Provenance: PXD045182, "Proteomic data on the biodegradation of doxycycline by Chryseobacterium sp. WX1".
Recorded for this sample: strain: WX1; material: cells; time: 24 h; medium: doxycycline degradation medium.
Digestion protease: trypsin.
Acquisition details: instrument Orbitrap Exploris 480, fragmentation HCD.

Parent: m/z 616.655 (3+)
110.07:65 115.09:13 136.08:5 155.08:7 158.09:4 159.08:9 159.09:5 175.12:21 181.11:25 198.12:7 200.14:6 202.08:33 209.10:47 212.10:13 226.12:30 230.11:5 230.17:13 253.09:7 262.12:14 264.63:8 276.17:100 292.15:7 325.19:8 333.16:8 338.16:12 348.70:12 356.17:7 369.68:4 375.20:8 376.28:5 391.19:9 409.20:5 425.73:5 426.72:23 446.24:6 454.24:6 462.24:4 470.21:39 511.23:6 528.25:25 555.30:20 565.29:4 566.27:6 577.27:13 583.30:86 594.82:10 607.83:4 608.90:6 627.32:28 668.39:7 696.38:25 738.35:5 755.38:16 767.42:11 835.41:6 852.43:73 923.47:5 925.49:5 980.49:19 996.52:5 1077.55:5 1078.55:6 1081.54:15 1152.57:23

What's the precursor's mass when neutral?
1846.943 Da, from (m/z − 1.00728) × 3.

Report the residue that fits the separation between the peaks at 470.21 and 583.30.
The two peaks differ by 113.09; this matches leucine or isoleucine (L/I), residue mass 113.08.

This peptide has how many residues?
17 residues long.

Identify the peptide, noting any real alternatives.
HAFNLIATGAPQVHDTR
Est. probability: 99%

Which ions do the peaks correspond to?
110.07 immonium H, 158.09 y1-NH3+, 159.08 TG internal, 175.12 y1+, 181.11 a2+, 198.12 PQ-CO internal, 209.10 b2+, 212.10 ATG-H2O internal, 226.12 PQ internal, 230.11 ATG internal, 253.09 HD internal, 262.12 FN internal, 264.63 y4++, 276.17 y2+, 292.15 b5++, 325.19 PQV internal, 333.16 AFN internal, 338.16 b3-H2O+, 348.70 b6++, 356.17 b3+, 369.68 y6-NH3++, 375.20 FNL internal, 391.19 y3+, 425.73 b8-H2O++, 426.72 y7++, 446.24 AFNL internal, 454.24 b9-H2O++, 462.24 y8++, 470.21 b4+, 511.23 y4-NH3+, 528.25 y4+, 555.30 a5+, 565.29 b5-H2O+, 566.27 b5-NH3+, 577.27 PQVHD internal, 583.30 b5+, 627.32 y5+, 668.39 a6+, 696.38 b6+, 738.35 y6-NH3+, 755.38 y6+, 767.42 b7+, 835.41 y7-NH3+, 852.43 y7+, 923.47 y8+, 925.49 b9+, 980.49 y9+, 996.52 b10+, 1081.54 y10+, 1152.57 y11+

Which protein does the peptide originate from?
TonB-dependent receptor (EG352_02450, A0AAD0YQ15, Chryseobacterium indologenes), residues 238 to 254 (other genes whose proteins hold it: 1).

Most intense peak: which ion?
m/z 276.17 is identified as y2+, representing the last 2 residues (TR), charge 1+.

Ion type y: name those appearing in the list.
y1, y2, y3, y4, y5, y6, y7, y8, y9, y10 and y11.